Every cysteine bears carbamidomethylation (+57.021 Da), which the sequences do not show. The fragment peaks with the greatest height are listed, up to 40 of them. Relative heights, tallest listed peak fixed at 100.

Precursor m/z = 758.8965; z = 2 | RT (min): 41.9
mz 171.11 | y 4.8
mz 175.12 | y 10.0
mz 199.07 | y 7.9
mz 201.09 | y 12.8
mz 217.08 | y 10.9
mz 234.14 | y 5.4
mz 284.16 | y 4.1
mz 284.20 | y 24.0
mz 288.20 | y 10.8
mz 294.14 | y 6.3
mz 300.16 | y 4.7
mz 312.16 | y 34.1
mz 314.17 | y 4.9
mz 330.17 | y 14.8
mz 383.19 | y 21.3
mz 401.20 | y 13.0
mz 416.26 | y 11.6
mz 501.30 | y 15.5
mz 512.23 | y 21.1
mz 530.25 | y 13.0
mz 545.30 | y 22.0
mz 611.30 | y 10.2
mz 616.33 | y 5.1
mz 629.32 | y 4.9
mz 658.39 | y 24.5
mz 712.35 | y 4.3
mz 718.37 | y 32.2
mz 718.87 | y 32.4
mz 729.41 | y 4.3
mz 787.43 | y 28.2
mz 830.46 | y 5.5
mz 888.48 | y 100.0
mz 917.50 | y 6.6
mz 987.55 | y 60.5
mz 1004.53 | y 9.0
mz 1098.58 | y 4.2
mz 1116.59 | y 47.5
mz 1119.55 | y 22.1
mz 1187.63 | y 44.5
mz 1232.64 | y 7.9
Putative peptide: ESIAEVTELEQIR
Confidence: secure, 99%
Modified residues: none | Molecular formula: C64H109N17O25 | Mass error: +0.3 ppm | Intensity explained: 75% | Backbone bonds with an ion: 11 of 12 | Precursor neutral mass: 1515.778 Da | Residues the ladder does not order: E1-S2
Peaks accounted for:
y1	175.12
b2-H2O	199.07
internal AE	201.09
b2	217.08
y2	288.20
internal AEV	300.16
b3-H2O	312.16
internal IAE	314.17
b3	330.17
b4-H2O	383.19
b4	401.20
y3	416.26
b5-H2O	512.23
b5	530.25
y4	545.30
b6-H2O	611.30
b6	629.32
y5	658.39
b7-H2O	712.35
y6	787.43
y7	888.48
y8	987.55
y9-H2O	1098.58
y9	1116.59
y10	1187.63

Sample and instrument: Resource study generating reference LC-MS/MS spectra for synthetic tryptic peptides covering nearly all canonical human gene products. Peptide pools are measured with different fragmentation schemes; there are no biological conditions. Conditions of this sample: run type: standard. The experiment used HCD for fragmentation. Origin: chemical peptide synthesis.